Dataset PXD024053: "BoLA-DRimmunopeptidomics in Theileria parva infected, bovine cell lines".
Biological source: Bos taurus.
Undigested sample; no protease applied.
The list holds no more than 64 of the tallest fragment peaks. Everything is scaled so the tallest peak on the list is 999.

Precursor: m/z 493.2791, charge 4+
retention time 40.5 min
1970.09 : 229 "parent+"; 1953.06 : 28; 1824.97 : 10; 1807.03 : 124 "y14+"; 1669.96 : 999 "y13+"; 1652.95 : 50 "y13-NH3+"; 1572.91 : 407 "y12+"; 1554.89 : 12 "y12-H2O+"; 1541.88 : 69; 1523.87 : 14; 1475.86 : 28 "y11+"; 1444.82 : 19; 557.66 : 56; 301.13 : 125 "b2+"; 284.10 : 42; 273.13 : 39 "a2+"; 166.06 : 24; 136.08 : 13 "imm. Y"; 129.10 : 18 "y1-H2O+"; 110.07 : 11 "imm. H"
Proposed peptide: YHPPIFRPMKRITWK
Confidence in the match: probable
Alternative assignments: n/a
Modified residues: none
Precursor mass error: +0.0 ppm
Share of listed intensity explained: 89%
Backbone bonds with an ion: 4 of 14
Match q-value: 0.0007
Protein: NIF3-like protein 1 (NIF3L1, Q05B89)
Organism: Bos taurus
Precursor neutral mass: 1969.087 Da
Order not fixed by the main ion series: I5-K15